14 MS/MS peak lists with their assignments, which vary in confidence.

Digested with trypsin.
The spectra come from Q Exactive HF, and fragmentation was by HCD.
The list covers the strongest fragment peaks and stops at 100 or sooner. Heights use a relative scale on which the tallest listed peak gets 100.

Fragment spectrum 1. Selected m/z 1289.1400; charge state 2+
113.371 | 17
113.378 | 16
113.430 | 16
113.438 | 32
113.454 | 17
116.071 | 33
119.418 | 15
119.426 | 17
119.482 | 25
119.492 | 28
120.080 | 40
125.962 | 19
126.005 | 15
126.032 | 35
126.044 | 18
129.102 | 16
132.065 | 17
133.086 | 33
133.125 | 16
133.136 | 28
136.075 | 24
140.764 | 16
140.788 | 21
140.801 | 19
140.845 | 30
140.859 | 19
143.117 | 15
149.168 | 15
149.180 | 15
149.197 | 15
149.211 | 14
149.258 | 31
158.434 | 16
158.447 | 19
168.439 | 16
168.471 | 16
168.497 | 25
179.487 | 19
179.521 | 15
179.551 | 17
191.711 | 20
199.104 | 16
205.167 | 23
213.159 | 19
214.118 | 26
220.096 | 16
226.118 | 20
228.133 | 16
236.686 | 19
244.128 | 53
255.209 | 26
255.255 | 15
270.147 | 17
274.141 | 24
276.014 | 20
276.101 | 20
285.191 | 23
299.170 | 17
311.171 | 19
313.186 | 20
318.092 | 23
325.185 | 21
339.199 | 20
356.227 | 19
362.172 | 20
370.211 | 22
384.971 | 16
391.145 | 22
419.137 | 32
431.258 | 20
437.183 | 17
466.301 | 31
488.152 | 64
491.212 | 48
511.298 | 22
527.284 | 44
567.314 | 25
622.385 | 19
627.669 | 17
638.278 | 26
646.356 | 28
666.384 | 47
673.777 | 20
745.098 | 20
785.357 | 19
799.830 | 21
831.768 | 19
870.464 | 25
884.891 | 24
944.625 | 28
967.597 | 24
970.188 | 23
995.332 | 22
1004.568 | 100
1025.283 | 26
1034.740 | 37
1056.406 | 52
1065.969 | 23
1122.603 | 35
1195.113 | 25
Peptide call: unassigned

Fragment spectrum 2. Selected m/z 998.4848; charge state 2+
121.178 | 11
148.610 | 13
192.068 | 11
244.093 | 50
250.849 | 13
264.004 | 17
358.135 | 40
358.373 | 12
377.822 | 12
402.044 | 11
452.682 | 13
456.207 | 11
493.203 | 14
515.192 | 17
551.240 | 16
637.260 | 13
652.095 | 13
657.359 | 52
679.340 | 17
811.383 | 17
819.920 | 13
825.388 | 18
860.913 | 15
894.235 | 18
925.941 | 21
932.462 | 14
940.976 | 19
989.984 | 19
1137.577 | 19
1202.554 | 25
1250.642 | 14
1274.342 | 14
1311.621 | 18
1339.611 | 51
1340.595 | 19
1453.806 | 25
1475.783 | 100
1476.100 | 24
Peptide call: not identified

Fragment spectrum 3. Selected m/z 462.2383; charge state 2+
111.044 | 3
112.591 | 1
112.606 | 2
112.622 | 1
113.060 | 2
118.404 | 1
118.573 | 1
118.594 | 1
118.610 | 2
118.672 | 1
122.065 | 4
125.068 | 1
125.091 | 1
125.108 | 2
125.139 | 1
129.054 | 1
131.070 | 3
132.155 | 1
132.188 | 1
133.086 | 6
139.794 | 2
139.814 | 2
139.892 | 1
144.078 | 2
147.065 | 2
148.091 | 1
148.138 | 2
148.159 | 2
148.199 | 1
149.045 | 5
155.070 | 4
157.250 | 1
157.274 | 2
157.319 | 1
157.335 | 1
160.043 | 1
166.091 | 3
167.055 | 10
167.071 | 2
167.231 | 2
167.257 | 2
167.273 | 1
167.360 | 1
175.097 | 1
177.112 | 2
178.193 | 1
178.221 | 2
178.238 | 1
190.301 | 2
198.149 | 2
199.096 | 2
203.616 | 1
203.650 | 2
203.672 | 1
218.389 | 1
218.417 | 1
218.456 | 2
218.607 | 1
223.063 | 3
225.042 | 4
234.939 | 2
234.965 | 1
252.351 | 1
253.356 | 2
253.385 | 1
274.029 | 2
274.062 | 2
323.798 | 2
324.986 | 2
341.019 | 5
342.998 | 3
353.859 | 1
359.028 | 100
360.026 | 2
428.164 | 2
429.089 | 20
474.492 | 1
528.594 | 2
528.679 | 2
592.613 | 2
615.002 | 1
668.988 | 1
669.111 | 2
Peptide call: unknown

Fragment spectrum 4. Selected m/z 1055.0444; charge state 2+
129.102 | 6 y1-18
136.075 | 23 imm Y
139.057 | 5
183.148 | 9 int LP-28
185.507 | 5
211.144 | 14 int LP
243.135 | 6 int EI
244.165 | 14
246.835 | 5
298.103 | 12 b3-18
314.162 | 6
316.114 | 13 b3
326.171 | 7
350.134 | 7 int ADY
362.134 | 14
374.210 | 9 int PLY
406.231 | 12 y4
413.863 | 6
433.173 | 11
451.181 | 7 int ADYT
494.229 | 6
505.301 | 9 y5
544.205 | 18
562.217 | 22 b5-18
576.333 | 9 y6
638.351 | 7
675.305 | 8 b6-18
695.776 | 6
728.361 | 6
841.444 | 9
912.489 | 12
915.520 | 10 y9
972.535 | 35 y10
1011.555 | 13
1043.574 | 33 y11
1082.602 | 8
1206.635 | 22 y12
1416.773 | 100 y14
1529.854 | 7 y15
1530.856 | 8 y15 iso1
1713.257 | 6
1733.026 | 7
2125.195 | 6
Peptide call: EADYTLPLYAGPEIAVASTK [very high]

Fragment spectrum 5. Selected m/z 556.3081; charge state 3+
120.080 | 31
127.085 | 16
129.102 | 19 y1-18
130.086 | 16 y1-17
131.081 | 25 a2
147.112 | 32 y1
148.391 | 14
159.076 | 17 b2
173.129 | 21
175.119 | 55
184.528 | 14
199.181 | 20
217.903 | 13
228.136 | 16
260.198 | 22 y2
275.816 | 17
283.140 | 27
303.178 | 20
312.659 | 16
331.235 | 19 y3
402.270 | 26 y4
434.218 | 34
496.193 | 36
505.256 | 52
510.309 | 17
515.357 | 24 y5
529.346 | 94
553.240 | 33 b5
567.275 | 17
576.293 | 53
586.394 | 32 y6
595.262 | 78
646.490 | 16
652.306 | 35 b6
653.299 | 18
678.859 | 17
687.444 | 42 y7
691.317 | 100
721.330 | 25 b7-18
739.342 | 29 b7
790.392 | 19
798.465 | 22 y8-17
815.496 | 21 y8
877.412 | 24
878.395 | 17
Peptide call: SAEHQVSLQTALAAIK [very high]

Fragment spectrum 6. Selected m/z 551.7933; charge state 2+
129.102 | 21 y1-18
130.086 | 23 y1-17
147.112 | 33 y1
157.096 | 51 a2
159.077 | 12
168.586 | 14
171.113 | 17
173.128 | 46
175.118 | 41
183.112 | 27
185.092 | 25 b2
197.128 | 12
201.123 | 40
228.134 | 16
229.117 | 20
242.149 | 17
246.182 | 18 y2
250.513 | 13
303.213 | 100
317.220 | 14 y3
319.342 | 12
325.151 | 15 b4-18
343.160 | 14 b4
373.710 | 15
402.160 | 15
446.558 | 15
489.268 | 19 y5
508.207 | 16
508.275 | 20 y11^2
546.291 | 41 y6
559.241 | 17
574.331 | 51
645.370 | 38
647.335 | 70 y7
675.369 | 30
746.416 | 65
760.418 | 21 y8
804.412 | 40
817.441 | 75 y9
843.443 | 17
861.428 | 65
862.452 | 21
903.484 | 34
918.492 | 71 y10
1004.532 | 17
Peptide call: SPTGLTGGDAVK [high]

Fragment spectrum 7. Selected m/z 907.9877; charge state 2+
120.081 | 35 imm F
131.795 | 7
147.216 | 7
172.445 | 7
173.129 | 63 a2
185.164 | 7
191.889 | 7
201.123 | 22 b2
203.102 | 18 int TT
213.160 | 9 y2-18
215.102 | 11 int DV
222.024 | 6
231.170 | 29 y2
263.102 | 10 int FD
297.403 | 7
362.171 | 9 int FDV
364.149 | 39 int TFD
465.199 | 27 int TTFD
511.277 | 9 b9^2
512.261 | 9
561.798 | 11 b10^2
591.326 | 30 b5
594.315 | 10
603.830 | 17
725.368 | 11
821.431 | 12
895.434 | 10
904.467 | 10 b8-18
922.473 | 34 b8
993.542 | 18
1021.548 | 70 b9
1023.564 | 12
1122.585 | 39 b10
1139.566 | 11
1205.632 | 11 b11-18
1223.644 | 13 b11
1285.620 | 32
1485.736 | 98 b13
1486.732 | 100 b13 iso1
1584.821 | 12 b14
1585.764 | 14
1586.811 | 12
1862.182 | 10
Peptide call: SIFSRPSFVTTFDVLV [very high]

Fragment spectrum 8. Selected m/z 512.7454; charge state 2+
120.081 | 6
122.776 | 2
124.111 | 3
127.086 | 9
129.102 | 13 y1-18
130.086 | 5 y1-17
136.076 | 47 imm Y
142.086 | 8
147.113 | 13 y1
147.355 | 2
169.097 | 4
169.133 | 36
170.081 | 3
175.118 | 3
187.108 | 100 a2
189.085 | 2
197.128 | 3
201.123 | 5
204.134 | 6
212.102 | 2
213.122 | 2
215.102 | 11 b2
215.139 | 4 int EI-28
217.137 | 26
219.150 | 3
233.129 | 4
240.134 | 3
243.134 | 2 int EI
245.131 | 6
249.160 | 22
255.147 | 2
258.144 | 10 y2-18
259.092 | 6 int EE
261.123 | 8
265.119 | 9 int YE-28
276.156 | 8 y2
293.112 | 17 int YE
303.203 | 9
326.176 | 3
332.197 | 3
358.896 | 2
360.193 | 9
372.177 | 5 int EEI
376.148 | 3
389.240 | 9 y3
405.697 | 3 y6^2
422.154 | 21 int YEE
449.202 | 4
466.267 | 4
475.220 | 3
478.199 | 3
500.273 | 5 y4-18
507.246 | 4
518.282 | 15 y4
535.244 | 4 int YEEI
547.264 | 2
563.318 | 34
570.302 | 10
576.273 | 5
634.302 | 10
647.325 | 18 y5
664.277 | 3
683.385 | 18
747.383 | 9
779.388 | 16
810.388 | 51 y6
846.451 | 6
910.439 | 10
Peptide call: DVYEEIEK [high]

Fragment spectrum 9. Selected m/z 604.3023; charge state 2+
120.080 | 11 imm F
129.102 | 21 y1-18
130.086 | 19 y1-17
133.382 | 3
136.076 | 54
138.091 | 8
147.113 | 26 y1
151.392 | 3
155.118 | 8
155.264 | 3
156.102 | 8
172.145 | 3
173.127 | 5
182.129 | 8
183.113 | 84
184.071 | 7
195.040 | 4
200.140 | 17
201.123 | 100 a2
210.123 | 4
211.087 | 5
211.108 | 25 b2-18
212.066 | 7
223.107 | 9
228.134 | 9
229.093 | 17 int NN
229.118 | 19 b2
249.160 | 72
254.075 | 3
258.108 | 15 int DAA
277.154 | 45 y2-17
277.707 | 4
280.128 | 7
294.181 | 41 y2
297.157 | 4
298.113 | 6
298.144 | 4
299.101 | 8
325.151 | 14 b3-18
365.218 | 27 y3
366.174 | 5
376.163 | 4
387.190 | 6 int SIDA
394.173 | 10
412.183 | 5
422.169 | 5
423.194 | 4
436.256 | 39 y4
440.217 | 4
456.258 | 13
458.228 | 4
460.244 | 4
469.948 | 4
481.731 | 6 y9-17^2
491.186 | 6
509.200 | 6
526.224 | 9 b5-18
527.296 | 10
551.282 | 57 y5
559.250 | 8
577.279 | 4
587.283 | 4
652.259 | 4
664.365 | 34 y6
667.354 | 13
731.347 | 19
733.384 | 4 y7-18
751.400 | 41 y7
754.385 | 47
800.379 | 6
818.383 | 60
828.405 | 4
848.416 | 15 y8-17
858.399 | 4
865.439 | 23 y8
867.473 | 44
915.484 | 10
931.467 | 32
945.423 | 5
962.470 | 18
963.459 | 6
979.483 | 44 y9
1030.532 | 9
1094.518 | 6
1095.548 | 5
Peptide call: EVNNSIDAAFK [very high]

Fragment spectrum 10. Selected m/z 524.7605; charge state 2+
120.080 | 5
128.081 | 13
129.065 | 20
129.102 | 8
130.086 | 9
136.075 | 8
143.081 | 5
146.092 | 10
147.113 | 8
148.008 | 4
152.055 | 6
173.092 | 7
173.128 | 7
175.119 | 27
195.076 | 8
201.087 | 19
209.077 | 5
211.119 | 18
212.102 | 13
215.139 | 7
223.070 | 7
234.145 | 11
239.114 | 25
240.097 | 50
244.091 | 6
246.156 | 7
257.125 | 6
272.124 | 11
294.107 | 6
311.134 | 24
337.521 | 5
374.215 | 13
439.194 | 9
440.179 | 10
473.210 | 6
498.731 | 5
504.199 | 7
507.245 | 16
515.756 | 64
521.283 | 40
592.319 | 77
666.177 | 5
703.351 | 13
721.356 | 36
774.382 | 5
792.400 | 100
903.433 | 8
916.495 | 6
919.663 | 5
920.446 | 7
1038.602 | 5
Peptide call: unassigned

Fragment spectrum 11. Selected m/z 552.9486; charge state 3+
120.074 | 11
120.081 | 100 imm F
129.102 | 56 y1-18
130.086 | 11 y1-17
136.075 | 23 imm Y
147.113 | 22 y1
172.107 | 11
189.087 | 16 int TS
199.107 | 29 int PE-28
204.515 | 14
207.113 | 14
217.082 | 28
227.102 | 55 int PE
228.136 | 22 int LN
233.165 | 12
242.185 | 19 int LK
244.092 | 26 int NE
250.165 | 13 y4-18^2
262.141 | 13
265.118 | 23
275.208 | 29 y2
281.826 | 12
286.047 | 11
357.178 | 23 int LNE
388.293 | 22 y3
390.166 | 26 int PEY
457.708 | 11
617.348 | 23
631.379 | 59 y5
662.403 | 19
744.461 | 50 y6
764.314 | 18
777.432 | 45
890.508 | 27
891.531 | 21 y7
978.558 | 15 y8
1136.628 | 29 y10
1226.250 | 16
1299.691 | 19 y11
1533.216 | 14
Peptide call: MPEYGTSFLNELKK [very high]

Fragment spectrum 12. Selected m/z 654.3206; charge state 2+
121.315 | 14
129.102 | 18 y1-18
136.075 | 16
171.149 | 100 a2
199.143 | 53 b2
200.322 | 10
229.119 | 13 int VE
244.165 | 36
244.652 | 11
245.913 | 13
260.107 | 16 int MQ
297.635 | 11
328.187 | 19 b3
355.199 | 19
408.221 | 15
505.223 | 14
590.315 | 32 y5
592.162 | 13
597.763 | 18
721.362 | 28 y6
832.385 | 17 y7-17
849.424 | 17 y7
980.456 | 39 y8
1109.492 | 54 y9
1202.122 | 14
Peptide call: VVEMQMTDQVK [high]

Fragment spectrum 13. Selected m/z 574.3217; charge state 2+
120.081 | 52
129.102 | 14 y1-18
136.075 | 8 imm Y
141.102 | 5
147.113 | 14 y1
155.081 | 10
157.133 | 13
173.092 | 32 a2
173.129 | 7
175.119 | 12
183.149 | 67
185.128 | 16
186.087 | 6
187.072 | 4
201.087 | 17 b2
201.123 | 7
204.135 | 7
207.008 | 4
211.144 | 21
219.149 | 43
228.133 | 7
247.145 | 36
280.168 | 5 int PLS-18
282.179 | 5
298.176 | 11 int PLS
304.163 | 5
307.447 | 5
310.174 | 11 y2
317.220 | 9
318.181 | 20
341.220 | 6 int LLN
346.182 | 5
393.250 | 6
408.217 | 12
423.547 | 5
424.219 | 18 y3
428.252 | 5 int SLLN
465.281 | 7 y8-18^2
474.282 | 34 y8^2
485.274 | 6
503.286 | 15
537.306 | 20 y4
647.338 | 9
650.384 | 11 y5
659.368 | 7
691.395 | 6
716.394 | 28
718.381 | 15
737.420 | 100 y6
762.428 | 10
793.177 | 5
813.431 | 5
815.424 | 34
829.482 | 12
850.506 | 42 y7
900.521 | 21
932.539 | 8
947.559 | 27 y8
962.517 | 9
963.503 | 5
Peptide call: AEPLSLLNYK [very high]

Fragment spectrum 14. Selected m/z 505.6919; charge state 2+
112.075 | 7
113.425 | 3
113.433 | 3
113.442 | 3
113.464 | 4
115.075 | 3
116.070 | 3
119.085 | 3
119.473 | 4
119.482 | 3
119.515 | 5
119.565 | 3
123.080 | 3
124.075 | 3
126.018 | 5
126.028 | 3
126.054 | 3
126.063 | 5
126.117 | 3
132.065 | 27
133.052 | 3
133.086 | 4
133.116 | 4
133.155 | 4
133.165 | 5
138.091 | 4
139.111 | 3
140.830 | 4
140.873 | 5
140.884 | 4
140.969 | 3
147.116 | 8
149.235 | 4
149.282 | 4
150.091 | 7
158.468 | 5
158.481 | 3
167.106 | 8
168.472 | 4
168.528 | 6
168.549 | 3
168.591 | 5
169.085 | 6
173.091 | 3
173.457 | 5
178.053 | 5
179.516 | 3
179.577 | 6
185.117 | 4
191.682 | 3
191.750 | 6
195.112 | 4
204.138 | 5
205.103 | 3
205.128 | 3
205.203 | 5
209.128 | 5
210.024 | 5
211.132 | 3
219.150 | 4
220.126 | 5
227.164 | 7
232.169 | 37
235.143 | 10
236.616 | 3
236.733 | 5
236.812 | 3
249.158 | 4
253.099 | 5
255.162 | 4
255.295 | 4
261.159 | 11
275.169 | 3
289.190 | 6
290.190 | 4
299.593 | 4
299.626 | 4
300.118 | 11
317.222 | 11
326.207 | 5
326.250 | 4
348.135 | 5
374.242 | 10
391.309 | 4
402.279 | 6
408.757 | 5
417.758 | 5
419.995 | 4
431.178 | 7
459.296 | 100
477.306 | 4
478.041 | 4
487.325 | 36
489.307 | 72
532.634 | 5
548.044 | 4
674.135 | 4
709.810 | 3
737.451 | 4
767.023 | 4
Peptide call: no reliable match